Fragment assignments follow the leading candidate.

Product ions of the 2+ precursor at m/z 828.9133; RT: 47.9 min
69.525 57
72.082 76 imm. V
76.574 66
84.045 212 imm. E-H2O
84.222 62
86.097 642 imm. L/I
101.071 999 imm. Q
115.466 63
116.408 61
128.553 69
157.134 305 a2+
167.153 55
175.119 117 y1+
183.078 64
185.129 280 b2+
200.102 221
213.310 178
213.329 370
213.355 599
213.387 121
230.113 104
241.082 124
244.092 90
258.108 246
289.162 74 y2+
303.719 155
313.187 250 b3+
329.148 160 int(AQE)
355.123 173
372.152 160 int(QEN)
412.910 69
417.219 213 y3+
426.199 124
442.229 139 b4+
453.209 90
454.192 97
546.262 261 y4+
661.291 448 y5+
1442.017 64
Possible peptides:
  LAQENVDLIDEQNR, probability 99%
PTMs: none | Molecular formula: C68H113N21O27 | Calculated monoisotopic mass: 1655.8115 Da | Intensity explained: 57% | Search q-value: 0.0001 | Source protein: Interacts with FtsZ and MinD (DivIVA) (FTRO_0012580, A0A3F3GWU6) | Position in protein: 119-132 | Organism: Fructobacillus tropaeoli | Neutral mass: 1655.812 Da | Order not shown by the fragments: L1-A2, N5-I9

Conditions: This sample is of Fructobacillus tropaeoli origin. Sample details: strain: CRL 2034; material: cell-free extract; medium: MRSf; time: 24 h growth; extract: size-exclusion chromatography selenium peak fraction, trypsin digest. The sample was digested using trypsin. Fragmentation by HCD; spectra measured on Q Exactive HF.